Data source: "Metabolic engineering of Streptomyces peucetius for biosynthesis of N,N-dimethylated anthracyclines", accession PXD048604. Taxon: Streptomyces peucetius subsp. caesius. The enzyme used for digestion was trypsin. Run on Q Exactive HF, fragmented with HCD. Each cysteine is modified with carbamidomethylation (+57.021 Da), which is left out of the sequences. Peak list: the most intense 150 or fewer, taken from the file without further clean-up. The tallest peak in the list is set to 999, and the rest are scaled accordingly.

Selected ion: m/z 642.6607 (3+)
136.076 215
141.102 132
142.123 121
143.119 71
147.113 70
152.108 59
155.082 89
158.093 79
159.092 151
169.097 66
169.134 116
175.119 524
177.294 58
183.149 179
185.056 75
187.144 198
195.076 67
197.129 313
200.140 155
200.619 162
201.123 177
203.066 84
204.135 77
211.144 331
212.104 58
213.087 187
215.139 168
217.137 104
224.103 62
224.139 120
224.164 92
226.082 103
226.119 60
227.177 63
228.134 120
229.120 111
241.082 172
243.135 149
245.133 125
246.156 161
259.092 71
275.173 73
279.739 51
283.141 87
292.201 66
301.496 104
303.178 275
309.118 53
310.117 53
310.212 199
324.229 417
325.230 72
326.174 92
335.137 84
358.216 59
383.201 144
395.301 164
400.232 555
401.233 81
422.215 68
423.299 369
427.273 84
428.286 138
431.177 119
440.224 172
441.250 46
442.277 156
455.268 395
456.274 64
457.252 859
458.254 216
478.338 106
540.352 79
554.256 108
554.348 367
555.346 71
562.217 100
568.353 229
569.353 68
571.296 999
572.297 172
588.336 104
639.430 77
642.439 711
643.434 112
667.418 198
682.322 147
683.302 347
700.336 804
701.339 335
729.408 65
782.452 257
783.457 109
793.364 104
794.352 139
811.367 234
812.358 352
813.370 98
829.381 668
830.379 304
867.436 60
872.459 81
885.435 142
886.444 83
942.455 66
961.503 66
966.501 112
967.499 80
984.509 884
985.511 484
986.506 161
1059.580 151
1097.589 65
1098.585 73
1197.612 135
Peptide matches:
#1 VPLLMLDSDIEENGPGAR	0.99
Modified residues: none; Error: +2.0 ppm; Matched intensity: 70%; Bonds covered: 14 of 17; Precursor neutral mass: 1924.960 Da; Order taken from the database: V1-P2, M5-L6, S8-D9
Peak identities: 155.082 internal GP, 158.093 y1-NH3, 169.134 a2, 175.119 y1, 183.149 internal PL-CO, 185.056 internal DS-H2O, 197.129 b2, 200.619 y4^2+, 201.123 internal LD-CO, 203.066 internal DS, 211.144 internal PL, 212.104 internal GPG, 215.139 internal IE-CO, 217.137 internal LM-CO, 226.119 internal PGA, 227.177 internal LL, 229.120 internal LD, 241.082 internal EE-H2O, 243.135 internal IE, 245.133 internal LM, 246.156 y2, 259.092 internal EE, 283.141 internal GPGA, 292.201 b3-H2O, 303.178 y3, 310.212 b3, 324.229 internal PLL, 325.230 internal PLL isotope, 358.216 internal LLM, 383.201 y4-NH3, 395.301 a4, 400.232 y4, 401.233 y4 isotope, 423.299 b4, 431.177 internal LDSD, 440.224 y5-NH3, 455.268 internal PLLM, 456.274 internal PLLM isotope, 457.252 y5, 458.254 y5 isotope, 568.353 internal PLLML, 569.353 internal PLLML isotope, 571.296 y6, 572.297 y6 isotope, 639.430 a6, 667.418 b6, 682.322 y7-H2O, 700.336 y7, 701.339 y7 isotope, 782.452 b7, 783.457 b7 isotope, 811.367 y8-H2O, 812.358 y8-NH3, 829.381 y8, 830.379 y8 isotope, 942.455 y9, 966.501 b9-H2O, 967.499 b9-H2O isotope, 984.509 b9, 985.511 b9 isotope, 986.506 b9 2nd isotope, 1097.589 b10, 1098.585 b10 isotope